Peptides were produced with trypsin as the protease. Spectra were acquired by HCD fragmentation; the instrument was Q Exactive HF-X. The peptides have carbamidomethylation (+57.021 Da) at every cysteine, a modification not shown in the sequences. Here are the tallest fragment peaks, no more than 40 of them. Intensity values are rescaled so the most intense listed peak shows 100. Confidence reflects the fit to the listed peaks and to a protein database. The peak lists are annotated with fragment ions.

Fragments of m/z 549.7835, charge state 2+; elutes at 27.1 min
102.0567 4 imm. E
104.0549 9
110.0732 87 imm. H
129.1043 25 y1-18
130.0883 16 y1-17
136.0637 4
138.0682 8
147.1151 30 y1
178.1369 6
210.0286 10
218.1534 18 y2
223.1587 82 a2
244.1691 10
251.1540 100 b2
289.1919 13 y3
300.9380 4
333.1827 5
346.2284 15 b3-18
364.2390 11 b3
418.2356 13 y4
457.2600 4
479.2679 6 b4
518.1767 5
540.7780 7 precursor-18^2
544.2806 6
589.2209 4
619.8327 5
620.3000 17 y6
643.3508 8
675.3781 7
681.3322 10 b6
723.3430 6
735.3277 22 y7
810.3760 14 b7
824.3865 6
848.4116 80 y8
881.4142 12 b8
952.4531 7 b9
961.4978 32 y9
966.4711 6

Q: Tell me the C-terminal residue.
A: Lysine [K].

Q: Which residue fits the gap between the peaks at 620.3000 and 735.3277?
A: The gap is 115.0277, which matches aspartate (D), residue mass 115.0269.

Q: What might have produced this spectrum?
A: HLIDSDEAAK, 99%

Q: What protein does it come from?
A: Aminopeptidase (ampS, A0A2X0QC18, Brochothrix thermosphacta), residues 303 to 312; number of other genes with the same peptide: 1.

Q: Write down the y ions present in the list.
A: y1, y2, y3, y4, y6, y7, y8 and y9.

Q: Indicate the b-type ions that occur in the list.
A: b2, b3, b4, b6, b7, b8 and b9.